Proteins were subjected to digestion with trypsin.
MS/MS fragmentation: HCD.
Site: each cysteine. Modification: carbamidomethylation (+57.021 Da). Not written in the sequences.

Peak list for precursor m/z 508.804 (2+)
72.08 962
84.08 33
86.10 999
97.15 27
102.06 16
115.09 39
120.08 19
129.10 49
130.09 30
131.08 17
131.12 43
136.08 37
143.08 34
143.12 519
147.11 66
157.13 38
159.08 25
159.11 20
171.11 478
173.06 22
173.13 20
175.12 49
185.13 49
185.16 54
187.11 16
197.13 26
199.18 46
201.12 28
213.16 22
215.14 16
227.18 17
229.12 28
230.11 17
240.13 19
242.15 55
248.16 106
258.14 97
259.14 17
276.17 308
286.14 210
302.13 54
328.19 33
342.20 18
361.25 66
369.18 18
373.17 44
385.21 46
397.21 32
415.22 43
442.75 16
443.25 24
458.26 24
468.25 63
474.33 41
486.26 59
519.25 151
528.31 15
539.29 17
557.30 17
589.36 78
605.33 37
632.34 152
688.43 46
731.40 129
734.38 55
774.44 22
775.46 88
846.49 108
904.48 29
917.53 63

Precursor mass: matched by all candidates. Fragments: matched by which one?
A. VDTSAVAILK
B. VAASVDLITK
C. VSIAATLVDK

(B)
b and y ion matches: 2 for A, 11 for B and 3 for C.

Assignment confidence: secure
Peak assignments: immonium L/I 86.10 | immonium V 72.08 | a2 143.12 | b2 171.11 | y8 846.49 | y2 248.16 | int(ASV) 258.14 | y7 775.46 | y5 589.36 | y3 361.25 | y1 147.11 | y9 917.53 | b3 242.15 | int(SVD) 302.13 | y1-H2O 129.10 | y6 688.43 | int(LI-CO) 199.18 | int(ASVD) 373.17 | int(SVDL) 415.22 | y4 474.33 | int(AA-CO) 115.09 | int(AA) 143.08 | immonium K-NH3 84.08 | int(VDL) 328.19 | y1-NH3 130.09 | int(DL) 229.12 | int(DL-CO) 201.12 | int(IT-H2O) 197.13 | int(AS) 159.08 | int(DLIT) 443.25 | int(SV-CO) 159.11 | int(ASV-H2O) 240.13 | int(DLI) 342.20 | int(AS-CO) 131.08 | int(AAS) 230.11 | int(LI) 227.18 | int(SV) 187.11 | int(IT) 215.14